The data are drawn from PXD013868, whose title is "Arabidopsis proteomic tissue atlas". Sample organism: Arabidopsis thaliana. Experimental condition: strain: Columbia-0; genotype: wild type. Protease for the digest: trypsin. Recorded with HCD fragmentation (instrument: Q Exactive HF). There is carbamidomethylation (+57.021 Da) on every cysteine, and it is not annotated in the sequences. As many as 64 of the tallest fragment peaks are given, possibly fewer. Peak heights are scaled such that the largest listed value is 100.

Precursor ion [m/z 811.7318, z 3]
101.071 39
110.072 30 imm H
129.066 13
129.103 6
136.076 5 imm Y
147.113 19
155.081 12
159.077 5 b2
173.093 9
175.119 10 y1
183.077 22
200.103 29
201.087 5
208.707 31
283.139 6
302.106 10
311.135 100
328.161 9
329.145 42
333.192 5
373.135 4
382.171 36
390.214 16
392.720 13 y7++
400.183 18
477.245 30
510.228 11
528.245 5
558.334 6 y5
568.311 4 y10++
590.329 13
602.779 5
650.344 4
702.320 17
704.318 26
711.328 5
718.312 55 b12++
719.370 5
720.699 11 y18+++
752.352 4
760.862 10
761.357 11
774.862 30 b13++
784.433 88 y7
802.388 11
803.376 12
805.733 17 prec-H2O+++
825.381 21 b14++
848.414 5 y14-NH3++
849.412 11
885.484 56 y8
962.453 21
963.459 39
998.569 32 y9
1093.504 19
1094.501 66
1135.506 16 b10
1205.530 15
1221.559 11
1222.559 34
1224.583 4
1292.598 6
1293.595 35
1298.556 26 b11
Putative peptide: ASDGYLNREEYHLTPENGVLR
Est. probability: 90%
Molecular formula: C105H161N31O36
Calculated mass: 2432.1721 Da
Precursor error: +0.6 ppm
Matched intensity: 33%
Bond coverage: 9 of 20
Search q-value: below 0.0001
Measured neutral mass: 2432.174 Da
Order not shown by the fragments: A1-S2, G4-E10, P15-E16, N17-L20
Probable co-eluting peptide: EAQAQMNEELSGWK [z=2] - y1 147.113, b2 201.087, b3 329.145, y2 333.192, y3 390.214, b4 400.183, y4 477.245, b5 528.245, y5 590.329, y6 719.370, y9 1093.504, y10 1221.559, y11 1292.598